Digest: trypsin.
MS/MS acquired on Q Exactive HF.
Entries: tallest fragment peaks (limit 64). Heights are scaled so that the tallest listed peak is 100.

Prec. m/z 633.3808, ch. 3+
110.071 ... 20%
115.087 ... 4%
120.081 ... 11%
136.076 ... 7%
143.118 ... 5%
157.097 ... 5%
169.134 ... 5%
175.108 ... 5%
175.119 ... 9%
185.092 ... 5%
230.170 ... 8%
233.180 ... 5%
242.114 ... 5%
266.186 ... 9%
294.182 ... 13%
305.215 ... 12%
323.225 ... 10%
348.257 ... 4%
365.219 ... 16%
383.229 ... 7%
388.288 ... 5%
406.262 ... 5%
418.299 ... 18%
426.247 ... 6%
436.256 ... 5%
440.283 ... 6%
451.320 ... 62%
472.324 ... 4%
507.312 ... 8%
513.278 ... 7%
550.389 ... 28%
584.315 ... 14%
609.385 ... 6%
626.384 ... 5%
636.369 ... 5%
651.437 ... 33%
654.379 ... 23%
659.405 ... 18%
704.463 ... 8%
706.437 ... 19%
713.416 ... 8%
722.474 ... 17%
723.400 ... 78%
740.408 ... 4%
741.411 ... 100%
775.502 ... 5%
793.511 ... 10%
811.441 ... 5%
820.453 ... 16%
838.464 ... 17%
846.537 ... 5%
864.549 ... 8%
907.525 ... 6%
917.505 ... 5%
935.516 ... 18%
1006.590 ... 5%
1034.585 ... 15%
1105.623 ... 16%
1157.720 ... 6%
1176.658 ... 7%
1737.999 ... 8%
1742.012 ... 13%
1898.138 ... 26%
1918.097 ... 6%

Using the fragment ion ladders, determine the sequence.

Charge 3+ and m/z 633.3808 put the neutral mass of the precursor at 1897.121 Da.

For the y series, read from the C-terminus and start from water plus a proton (19.018):
y1 451.320: +432.302 = K(+304.21)
y2 550.389: +99.069 = V
y3 651.437: +101.048 = T
y4 722.474: +71.037 = A
y5 793.511: +71.037 = A
y6 864.549: +71.038 = A
y? 1157.720: +293.171 = a gap that could be H + R
Final y -> MH+: 740.41 = unidentified residues

Reading the b ions from the N-terminus, with a proton (1.007) as the start:
b1 406.262: +405.255 = T with the terminal +304.21
b2 507.312: +101.050 = T
b3 654.379: +147.067 = F
b4 741.411: +87.032 = S
b5 838.464: +97.053 = P
b6 935.516: +97.052 = P
b7 1034.585: +99.069 = V
b8 1105.623: +71.038 = A
b9 1176.658: +71.035 = A

Spectrum assigned to [+304.2071]-TTFSPPVAAATVK[+304.2071] (calc. 1897.117 Da).

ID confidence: confident, 99%
Annotation:
- F immonium, 120.081
- internal SP-CO, 157.097
- internal SP, 185.092
- internal PPV, 294.182
- whole tag, 305.215
- internal PPVA, 365.219
- b1, 406.262
- internal PPVAA, 436.256
- y1, 451.320
- b2, 507.312
- y2, 550.389
- a3, 626.384
- b3-H2O, 636.369
- y3, 651.437
- b3, 654.379
- y4-H2O, 704.463
- a4, 713.416
- y4, 722.474
- b4-H2O, 723.400
- b4, 741.411
- y5-H2O, 775.502
- y5, 793.511
- b5-H2O, 820.453
- b5, 838.464
- y6-H2O, 846.537
- y6, 864.549
- a6, 907.525
- b6-H2O, 917.505
- b6, 935.516
- a7, 1006.590
- b7, 1034.585
- b8, 1105.623
- y9, 1157.720
- b9, 1176.658